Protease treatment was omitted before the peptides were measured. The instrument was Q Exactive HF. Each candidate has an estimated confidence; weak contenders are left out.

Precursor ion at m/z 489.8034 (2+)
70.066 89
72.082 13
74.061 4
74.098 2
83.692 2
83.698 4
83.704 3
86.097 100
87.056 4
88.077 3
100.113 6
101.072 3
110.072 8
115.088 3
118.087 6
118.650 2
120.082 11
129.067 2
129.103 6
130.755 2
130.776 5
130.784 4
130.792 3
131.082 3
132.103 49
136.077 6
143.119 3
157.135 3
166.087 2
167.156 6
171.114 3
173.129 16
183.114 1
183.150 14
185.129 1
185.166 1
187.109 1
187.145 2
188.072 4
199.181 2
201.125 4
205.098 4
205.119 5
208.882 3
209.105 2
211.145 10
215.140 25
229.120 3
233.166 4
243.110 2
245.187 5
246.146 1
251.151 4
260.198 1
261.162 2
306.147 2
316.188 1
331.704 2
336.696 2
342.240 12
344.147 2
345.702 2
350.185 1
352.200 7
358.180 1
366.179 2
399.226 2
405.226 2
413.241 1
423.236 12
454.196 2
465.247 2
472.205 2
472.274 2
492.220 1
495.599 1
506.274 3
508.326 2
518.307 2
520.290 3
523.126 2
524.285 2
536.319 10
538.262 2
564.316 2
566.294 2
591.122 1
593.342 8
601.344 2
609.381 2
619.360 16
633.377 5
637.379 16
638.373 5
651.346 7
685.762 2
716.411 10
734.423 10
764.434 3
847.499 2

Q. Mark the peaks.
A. y1 +L (132.103), y2 +L (245.187), y3 +P (342.240), b2 +TL (215.140), b3 +H (352.200), b4 +A (423.236), b5 +L (536.319), b7 +TP (734.423), b8 +L (847.499), b4-H2O (405.226), b5-H2O (518.307), b6-H2O (619.360), b7-H2O (716.411), a1 (74.061), a2 (187.145), a5 (508.326), internal AL-CO (157.135), internal PL-CO (183.150), internal AL (185.129), internal HA (209.105), internal PL (211.145), internal LH (251.151), imm. P (70.066), imm. L/I (86.097), imm. H (110.072)

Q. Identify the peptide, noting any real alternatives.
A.
- TLHALTPLL, 0.99